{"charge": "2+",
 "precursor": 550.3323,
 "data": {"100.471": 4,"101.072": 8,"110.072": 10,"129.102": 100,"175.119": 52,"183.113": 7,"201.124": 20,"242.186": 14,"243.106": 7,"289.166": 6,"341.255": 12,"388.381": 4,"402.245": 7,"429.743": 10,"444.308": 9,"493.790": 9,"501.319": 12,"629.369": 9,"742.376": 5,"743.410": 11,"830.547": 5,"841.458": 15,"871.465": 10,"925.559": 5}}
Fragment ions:
175.119 → y1 +R
501.319 → y4 +NIV
429.743 → y7++ +NDK
242.186 → b2 +KI
841.458 → y7-NH3
Top candidate: KINDKNIVR
Confidence: 0.90
Other contenders: nothing close
Theoretical neutral mass: 1098.6509 Da; Error: -0.8 ppm; Explained intensity: 29%; Cleavages seen: 3 of 8; Species: Bacillus subtilis

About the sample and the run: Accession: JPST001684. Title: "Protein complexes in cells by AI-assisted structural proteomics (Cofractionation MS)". Sampled organism(s): Bacillus subtilis subsp. subtilis str. 168. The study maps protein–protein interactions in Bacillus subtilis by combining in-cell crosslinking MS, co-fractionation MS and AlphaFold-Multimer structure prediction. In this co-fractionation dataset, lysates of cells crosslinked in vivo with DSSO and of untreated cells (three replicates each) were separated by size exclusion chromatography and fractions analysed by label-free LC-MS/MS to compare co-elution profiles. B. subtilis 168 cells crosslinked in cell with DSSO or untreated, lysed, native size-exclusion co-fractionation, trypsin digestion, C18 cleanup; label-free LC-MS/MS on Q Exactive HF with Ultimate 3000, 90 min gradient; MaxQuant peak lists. Conditions of this sample: strain: 168. The protease here was trypsin.